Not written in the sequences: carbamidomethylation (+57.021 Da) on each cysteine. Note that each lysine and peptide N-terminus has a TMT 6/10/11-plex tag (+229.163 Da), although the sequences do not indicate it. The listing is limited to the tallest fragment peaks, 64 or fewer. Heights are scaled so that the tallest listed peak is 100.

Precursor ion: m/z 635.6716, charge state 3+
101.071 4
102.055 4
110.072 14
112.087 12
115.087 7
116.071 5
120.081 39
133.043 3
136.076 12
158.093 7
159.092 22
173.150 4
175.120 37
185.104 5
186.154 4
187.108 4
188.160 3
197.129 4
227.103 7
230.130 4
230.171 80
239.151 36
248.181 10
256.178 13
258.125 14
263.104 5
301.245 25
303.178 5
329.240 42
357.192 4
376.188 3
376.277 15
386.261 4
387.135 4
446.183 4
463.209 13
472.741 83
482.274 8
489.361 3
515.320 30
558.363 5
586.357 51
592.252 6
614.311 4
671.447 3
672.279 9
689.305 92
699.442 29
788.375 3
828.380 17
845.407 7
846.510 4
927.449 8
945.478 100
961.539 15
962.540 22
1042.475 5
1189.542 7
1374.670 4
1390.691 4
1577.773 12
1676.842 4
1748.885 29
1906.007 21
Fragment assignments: imm(Q) at 101.071; imm(E) at 102.055; imm(R-NH3) at 112.087; imm(F) at 120.081; imm(C(cam)) at 133.043; y1-NH3+ at 158.093; imm(W) at 159.092; y1+ at 175.120; int(PE) at 227.103; int(WA-CO) at 230.130; cleaved tag at 230.171; int(VR) at 256.178; int(WA) at 258.125; int(FD) at 263.104; a1+ at 301.245; y2+ at 303.178; b1+ at 329.240; int(LFD) at 376.188; int(PEC) at 387.135; y3-NH3+ at 446.183; y3+ at 463.209; y7++ at 472.741; int(VRPE) at 482.274; b2+ at 515.320; a3+ at 558.363; b3+ at 586.357; y4+ at 592.252; a4+ at 671.447; y5-NH3+ at 672.279; y5+ at 689.305; b4+ at 699.442; y6-NH3+ at 828.380; y6+ at 845.407; b5+ at 846.510; y7-NH3+ at 927.449; b6+ at 961.539; y8-NH3+ at 1042.475; y9-NH3+ at 1189.542; y11+ at 1390.691
Rank 1: VWALFDVRPECQR (99%)
Chemical formula: C83[13C]4H134N23[15N]O22S
Precursor error: -0.0 ppm
Explained intensity: 69%
Cleavages seen: 12 of 12
Organism: Homo sapiens

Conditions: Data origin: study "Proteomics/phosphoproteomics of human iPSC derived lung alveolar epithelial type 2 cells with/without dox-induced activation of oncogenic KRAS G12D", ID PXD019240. The sample was taken from Homo sapiens. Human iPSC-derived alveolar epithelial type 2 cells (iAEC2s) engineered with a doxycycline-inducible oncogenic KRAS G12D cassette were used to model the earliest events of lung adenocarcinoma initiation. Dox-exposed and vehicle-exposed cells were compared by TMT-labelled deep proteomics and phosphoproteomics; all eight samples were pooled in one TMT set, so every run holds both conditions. The sample: strain: iPSC line with NKX2-1 GFP and SFTPC tdTomato reporters; material: iPSC-derived alveolar epithelial type 2 cells; genotype: doxycycline-inducible KRAS G12D in AAVS1; extract: whole proteome; tmt mix: doxycycline vs vehicle. Peptides were produced with trypsin as the protease. Acquisition instrument: Q Exactive HF-X. Note that fragments of known charge are reported as if singly charged.